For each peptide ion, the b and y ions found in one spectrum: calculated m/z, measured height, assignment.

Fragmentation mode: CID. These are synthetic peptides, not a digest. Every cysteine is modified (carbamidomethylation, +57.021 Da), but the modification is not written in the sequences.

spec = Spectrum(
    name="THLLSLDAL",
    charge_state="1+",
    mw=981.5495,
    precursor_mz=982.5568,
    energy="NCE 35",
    mz_values=[318.17, 352.20, 431.25, 465.28, 518.28, 552.31, 631.37, 665.40, 744.45, 780.43, 851.46, 881.51],
    intensity_values=[1, 14, 1, 13, 1, 10, 6, 24, 10, 54, 100, 1],
    label=["y3", "b3", "y4", "b4", "y5", "b5", "y6", "b6", "y7", "b7", "b8", "y8"]
)

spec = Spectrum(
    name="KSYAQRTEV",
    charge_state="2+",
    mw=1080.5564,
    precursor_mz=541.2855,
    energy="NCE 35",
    mz_values=[216.13, 225.62, 247.13, 348.18, 352.19, 367.70, 379.20, 418.22, 433.72, 450.23, 477.24, 482.75, 504.28, 578.29, 632.34, 703.37, 734.39, 835.44, 866.44, 953.47, 964.48],
    intensity_values=[5, 1, 1, 1, 1, 2, 2, 4, 2, 4, 1, 36, 10, 1, 20, 29, 4, 1, 47, 100, 3],
    label=["b2", "b4++", "y2", "y3", "y6++", "b6++", "b3", "b7++", "y7++", "b4", "y8++", "b8++", "y4", "b5", "y5", "y6", "b6", "b7", "y7", "y8", "b8"]
)

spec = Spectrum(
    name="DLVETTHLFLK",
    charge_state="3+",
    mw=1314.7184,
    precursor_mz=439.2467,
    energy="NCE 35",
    mz_values=[147.11, 204.14, 229.12, 260.20, 328.19, 329.21, 379.73, 398.70, 407.27, 430.26, 455.24, 457.23, 494.78, 520.35, 528.77, 544.31, 558.28, 585.31, 600.85, 657.41, 659.32, 758.46, 796.38, 859.50, 909.47, 1056.54],
    intensity_values=[1, 1, 20, 1, 5, 1, 1, 1, 1, 10, 1, 1, 30, 1, 2, 100, 1, 1, 1, 1, 1, 1, 1, 1, 1, 1],
    label=["y1", "y3++", "b2", "y2", "b3", "y5++", "y6++", "b7++", "y3", "y7++", "b8++", "b4", "y8++", "y4", "b9++", "y9++", "b5", "b10++", "y10++", "y5", "b6", "y6", "b7", "y7", "b8", "b9"]
)

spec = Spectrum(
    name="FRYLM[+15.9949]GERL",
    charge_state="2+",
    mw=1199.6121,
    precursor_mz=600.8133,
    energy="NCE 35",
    mz_values=[237.64, 288.20, 304.18, 311.15, 364.18, 392.69, 417.25, 449.23, 457.22, 467.24, 474.27, 527.28, 535.27, 580.32, 621.30, 727.36, 734.39, 784.38, 897.45, 913.42, 1053.55, 1069.52],
    intensity_values=[1, 84, 52, 1, 1, 1, 7, 4, 10, 10, 62, 56, 100, 40, 19, 31, 23, 15, 78, 74, 5, 1],
    label=["y4++", "y2", "b2", "y5++", "b5++", "b6++", "y3", "y7++", "b7++", "b3", "y4", "y8++", "b8++", "b4", "y5", "b5", "y6", "b6", "y7", "b7", "y8", "b8"]
)

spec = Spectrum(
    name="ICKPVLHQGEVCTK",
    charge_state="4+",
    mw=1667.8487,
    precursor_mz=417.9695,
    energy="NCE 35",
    mz_values=[124.58, 147.11, 201.61, 204.60, 248.16, 250.14, 254.13, 274.12, 283.50, 299.67, 318.65, 320.15, 326.18, 347.17, 357.85, 388.21, 402.22, 408.19, 411.19, 421.23, 424.74, 465.92, 474.57, 479.72, 507.26, 508.26, 517.28, 536.27, 581.81, 585.80, 598.34, 631.34, 634.33, 636.30, 693.32, 698.37, 711.36, 711.42, 778.39, 821.38, 848.48, 958.44, 1071.53],
    intensity_values=[1, 4, 4, 3, 13, 1, 7, 22, 4, 5, 1, 1, 25, 2, 2, 74, 100, 75, 28, 1, 25, 31, 2, 9, 64, 29, 12, 34, 77, 9, 5, 22, 62, 24, 27, 1, 5, 5, 1, 7, 1, 1, 1],
    label=["y2++", "y1", "b3++", "y3++", "y2", "b4++", "y4++", "b2", "b7+++", "b5++", "y5++", "y8+++", "b8+++", "y6++", "y9+++", "b10+++", "b3", "y3", "y7++", "b11+++", "b7++", "y12+++", "b12+++", "y8++", "y4", "b13+++", "b9++", "y9++", "b10++", "y10++", "b5", "b11++", "y11++", "y5", "y6", "y12++", "b12++", "b6", "y13++", "y7", "b7", "y8", "y9"]
)

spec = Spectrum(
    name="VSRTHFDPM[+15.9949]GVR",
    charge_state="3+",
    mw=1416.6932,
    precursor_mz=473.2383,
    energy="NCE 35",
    mz_values=[166.11, 172.11, 175.12, 187.11, 239.63, 274.19, 288.15, 291.16, 331.21, 343.21, 345.67, 364.70, 419.20, 422.21, 444.26, 478.24, 538.25, 544.25, 572.76, 575.30, 581.32, 616.30, 622.30, 659.82, 690.32, 728.38, 837.39, 843.41],
    intensity_values=[1, 1, 1, 1, 1, 1, 22, 5, 3, 1, 1, 11, 2, 100, 1, 1, 1, 2, 2, 41, 11, 1, 1, 5, 6, 2, 3, 8],
    label=["y3++", "b3++", "y1", "b2", "y4++", "y2", "y5++", "b5++", "y3", "b3", "y6++", "b6++", "y7++", "b7++", "b4", "y4", "y9++", "b9++", "b10++", "y5", "b5", "y10++", "b11++", "y11++", "y6", "b6", "y7", "b7"]
)

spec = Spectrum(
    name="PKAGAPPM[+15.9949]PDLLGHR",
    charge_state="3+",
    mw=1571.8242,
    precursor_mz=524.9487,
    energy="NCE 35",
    mz_values=[149.10, 175.12, 185.10, 213.13, 226.15, 241.65, 261.66, 297.19, 298.19, 310.18, 312.18, 354.21, 369.20, 383.70, 404.23, 425.25, 432.23, 477.74, 482.28, 489.74, 522.30, 546.28, 574.80, 595.37, 602.82, 610.32, 619.36, 631.33, 638.83, 674.35, 699.86, 710.39, 738.39, 766.39, 807.45, 863.44, 954.48, 978.47, 1051.54, 1091.56, 1148.59, 1204.64, 1261.66, 1276.65],
    intensity_values=[1, 3, 1, 3, 20, 1, 4, 7, 4, 10, 3, 2, 35, 41, 31, 27, 3, 3, 19, 17, 1, 7, 100, 19, 10, 6, 2, 4, 11, 94, 11, 7, 6, 12, 73, 1, 1, 1, 3, 1, 1, 1, 1, 1],
    label=["b3++", "y1", "y3++", "b5++", "b2", "y4++", "b6++", "b3", "y5++", "b7++", "y2", "b4", "y3", "b8++", "y7++", "b5", "b9++", "y8++", "y4", "b10++", "b6", "b11++", "y10++", "y5", "b12++", "y11++", "b7", "b13++", "y12++", "y13++", "b14++", "y6", "y14++", "b8", "y7", "b9", "y8", "b10", "y9", "b11", "y10", "b12", "b13", "y12"]
)

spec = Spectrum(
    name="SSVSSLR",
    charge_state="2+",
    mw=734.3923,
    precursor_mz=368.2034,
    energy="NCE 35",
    mz_values=[175.07, 175.12, 274.14, 281.17, 288.20, 324.69, 361.17, 375.24, 448.20, 462.27, 561.29, 561.34, 648.37],
    intensity_values=[7, 7, 12, 5, 1, 2, 2, 8, 1, 100, 20, 20, 1],
    label=["b2", "y1", "b3", "y5++", "y2", "y6++", "b4", "y3", "b5", "y4", "b6", "y5", "y6"]
)